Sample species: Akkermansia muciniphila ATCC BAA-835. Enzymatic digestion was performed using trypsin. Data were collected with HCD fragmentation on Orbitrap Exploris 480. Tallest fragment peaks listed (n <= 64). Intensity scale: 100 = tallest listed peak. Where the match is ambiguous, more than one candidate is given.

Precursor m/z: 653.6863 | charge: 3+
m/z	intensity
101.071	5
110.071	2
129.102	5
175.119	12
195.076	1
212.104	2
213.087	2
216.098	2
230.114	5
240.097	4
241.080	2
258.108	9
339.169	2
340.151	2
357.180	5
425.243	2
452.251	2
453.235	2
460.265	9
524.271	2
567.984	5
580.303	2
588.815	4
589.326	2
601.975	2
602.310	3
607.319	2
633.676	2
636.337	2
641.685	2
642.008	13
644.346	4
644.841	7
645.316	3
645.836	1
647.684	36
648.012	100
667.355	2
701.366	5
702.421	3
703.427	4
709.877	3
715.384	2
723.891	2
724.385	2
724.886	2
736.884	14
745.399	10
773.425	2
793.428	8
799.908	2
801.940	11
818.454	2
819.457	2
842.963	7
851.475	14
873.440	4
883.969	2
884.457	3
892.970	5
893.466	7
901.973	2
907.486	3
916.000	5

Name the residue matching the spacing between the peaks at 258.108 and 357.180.
The gap amounts to 99.072; the matching residue is valine (V) at residue mass 99.068.

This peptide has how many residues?
The peptide is 16 residues long.

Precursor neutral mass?
1958.037 Da, where the mass equals 3 times (m/z − 1.00728).

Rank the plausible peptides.
QEVIALEQERRGFVER
Reliability: 99%
Other possibilities: none

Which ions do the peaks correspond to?
175.119 y1, 607.319 y5, 460.265 y7^2+, 588.815 y9^2+, 709.877 y11^2+, 745.399 y12^2+, 801.940 y13^2+, 851.475 y14^2+, 567.984 y14^3+, 916.000 y15^2+, 258.108 b2, 357.180 b3, 892.970 b15^2+, 580.303 y9-NH3^2+, 701.366 y11-NH3^2+, 736.884 y12-NH3^2+, 793.428 y13-NH3^2+, 842.963 y14-NH3^2+, 907.486 y15-NH3^2+, 240.097 b2-H2O, 241.080 b2-NH3, 339.169 b3-H2O, 340.151 b3-NH3, 452.251 b4-H2O, 453.235 b4-NH3, 524.271 b5-NH3, 893.466 b8-H2O, 883.969 b15-H2O^2+, 884.457 b15-NH3^2+, 101.071 a1, 230.114 a2, 647.684 parent-H2O^3+, 648.012 parent-NH3^3+